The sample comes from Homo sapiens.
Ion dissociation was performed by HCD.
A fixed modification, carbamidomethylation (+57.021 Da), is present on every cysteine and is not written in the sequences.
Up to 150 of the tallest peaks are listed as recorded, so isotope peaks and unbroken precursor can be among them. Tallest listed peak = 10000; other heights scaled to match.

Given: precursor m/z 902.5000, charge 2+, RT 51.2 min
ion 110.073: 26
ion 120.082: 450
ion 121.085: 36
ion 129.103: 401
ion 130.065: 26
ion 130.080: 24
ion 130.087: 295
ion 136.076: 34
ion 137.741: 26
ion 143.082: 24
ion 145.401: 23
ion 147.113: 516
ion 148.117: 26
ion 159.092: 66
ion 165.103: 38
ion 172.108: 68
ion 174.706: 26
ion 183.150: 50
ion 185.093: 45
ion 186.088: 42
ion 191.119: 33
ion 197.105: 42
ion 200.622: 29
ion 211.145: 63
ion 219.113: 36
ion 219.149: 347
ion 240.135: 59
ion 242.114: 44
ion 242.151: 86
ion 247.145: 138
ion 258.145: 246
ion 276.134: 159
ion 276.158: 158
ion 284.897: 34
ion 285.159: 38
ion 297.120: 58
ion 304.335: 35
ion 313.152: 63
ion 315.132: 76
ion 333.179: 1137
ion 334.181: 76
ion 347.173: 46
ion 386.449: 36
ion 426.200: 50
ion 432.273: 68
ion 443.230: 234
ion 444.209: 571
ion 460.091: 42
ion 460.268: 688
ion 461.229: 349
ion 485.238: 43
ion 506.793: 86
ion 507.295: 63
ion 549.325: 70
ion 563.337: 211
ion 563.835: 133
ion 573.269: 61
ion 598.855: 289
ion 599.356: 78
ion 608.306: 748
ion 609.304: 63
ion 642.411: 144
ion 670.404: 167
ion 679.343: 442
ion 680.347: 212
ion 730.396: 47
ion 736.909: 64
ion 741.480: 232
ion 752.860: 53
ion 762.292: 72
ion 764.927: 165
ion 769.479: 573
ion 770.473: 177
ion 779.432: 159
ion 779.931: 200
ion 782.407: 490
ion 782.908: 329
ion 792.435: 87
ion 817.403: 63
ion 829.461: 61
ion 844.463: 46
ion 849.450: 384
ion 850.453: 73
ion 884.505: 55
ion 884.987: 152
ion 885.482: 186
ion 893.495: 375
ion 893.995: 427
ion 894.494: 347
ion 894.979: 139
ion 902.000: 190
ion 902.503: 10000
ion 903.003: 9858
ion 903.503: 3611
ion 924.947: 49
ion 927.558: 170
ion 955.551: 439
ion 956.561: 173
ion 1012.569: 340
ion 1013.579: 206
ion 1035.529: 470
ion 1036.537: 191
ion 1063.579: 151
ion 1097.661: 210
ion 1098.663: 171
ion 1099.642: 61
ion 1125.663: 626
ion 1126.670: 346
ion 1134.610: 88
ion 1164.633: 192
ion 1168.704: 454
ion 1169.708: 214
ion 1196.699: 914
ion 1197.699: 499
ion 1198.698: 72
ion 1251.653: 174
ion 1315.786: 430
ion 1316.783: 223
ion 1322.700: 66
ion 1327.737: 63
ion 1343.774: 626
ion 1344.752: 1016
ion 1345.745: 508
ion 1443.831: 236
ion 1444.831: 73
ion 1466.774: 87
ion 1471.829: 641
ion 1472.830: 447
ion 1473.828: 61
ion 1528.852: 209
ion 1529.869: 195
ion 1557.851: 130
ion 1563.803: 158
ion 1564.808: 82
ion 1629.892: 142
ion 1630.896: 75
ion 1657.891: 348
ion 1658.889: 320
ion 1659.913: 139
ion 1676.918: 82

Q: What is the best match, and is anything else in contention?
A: FVGRPIVWGLAFQGEK [0.99]

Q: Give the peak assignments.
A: imm(F) 120.082 | imm(F) isotope 121.085 | y1-H2O 129.103 | y1-NH3 130.087 | y1 147.113 | y1 isotope 148.117 | imm(W) 159.092 | int(PI-CO) 183.150 | int(QG) 186.088 | int(AF-CO) 191.119 | int(PI) 211.145 | int(AF) 219.113 | a2 219.149 | int(GLA) 242.151 | b2 247.145 | y2-H2O 258.145 | int(FQ) 276.134 | y2 276.158 | int(QGE-H2O) 297.120 | int(QGE) 315.132 | y3 333.179 | y3 isotope 334.181 | int(AFQ) 347.173 | a4 432.273 | y4-H2O 443.230 | y4-NH3 444.209 | b4 460.268 | y4 461.229 | b9 2+ 506.793 | b9 2+ isotope 507.295 | b10 2+ 563.337 | b10 2+ isotope 563.835 | b11 2+ 598.855 | b11 2+ isotope 599.356 | y5 608.306 | y5 isotope 609.304 | a6 642.411 | b6 670.404 | y6 679.343 | y6 isotope 680.347 | a7 741.480 | b14 2+ 764.927 | b7 769.479 | y14 2+ 779.432 | y14 2+ isotope 779.931 | y7 792.435 | b15 2+ 829.461 | y8 849.450 | y8 isotope 850.453 | precursor-H2O 2+ 893.495 | precursor-H2O 2+ isotope 893.995 | precursor-H2O 2+ 2nd isotope 894.494 | precursor 2+ 902.503 | precursor 2+ isotope 903.003 | precursor 2+ 2nd isotope 903.503 | a8 927.558 | b8 955.551 | b8 isotope 956.561 | b9 1012.569 | b9 isotope 1013.579 | y9 1035.529 | y9 isotope 1036.537 | a10 1097.661 | a10 isotope 1098.663 | b10 1125.663 | b10 isotope 1126.670 | y10 1134.610 | a11 1168.704 | a11 isotope 1169.708 | b11 1196.699 | b11 isotope 1197.699 | b11 2nd isotope 1198.698 | b12 1343.774 | y12 1344.752 | y12 isotope 1345.745 | a13 1443.831 | a13 isotope 1444.831 | b13 1471.829 | b13 isotope 1472.830 | b13 2nd isotope 1473.828 | b14 1528.852 | y14 1557.851 | a15 1629.892 | a15 isotope 1630.896 | b15 1657.891 | b15 isotope 1658.889

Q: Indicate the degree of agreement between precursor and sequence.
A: From the calculated m/z, 902.4989, an error of +1.3 ppm follows.

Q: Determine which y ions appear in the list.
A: y1, y2, y3, y4, y5, y6, y7, y8, y9, y10, y12 and y14.

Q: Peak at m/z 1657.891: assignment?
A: Identity of m/z 1657.891: b15 - the first 15 residues (FVGRPIVWGLAFQGE), charge 1+.

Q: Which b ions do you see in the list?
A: b2, b4, b6, b7, b8, b9, b10, b11, b12, b13, b14 and b15.